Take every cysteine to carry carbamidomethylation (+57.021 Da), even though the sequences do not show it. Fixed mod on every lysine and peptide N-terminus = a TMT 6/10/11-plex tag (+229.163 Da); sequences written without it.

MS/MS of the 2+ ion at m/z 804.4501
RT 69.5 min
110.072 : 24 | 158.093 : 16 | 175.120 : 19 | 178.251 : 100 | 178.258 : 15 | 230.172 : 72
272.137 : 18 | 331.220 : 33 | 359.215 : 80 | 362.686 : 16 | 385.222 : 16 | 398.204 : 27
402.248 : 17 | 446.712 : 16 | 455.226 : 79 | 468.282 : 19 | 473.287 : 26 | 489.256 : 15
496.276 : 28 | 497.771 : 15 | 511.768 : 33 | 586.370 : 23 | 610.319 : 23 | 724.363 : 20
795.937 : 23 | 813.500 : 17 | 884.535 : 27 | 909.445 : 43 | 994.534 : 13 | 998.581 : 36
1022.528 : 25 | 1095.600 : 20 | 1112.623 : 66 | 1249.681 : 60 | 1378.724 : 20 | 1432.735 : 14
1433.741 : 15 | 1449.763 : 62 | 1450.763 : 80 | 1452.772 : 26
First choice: EHNNANILALGGR [99%]
Mods: only the fixed ones
Mass error: +7.1 ppm
Organism: Desulfitobacterium hafniense
Neutral mass: 1606.886 Da
Order taken from the database: L10-G12
Interpreted peaks:
110.072 : 24 (imm(H)) | 158.093 : 16 (y1-NH3) | 175.120 : 19 (y1) | 178.251 : 100 (n/a) | 178.258 : 15 (n/a) | 230.172 : 72 (cleaved tag)
272.137 : 18 (y3-NH3) | 331.220 : 33 (a1) | 359.215 : 80 (b1) | 362.686 : 16 (n/a) | 385.222 : 16 (y4-NH3) | 398.204 : 27 (n/a)
402.248 : 17 (y4) | 446.712 : 16 (b6-NH3²⁺) | 455.226 : 79 (b6²⁺) | 468.282 : 19 (a2) | 473.287 : 26 (y5) | 489.256 : 15 (n/a)
496.276 : 28 (b2) | 497.771 : 15 (n/a) | 511.768 : 33 (b7²⁺) | 586.370 : 23 (y6) | 610.319 : 23 (b3) | 724.363 : 20 (b4)
795.937 : 23 (p-NH3²⁺) | 813.500 : 17 (y8) | 884.535 : 27 (y9) | 909.445 : 43 (b6) | 994.534 : 13 (a7) | 998.581 : 36 (y10)
1022.528 : 25 (b7) | 1095.600 : 20 (y11-NH3) | 1112.623 : 66 (y11) | 1249.681 : 60 (y12) | 1378.724 : 20 (n/a) | 1432.735 : 14 (n/a)
1433.741 : 15 (n/a) | 1449.763 : 62 (n/a) | 1450.763 : 80 (n/a) | 1452.772 : 26 (n/a)

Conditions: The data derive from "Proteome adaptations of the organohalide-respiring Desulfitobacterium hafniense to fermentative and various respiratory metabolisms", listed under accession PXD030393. Sample source (organism): Desulfitobacterium hafniense DCB-2. The sample: strain: DCB-2; material: cells; extract: OFF-Gel peptide fraction; fraction: 10. Protease for the digest: trypsin. The peptide ions were fragmented by HCD; the mass spectrometer was Orbitrap Fusion Lumos.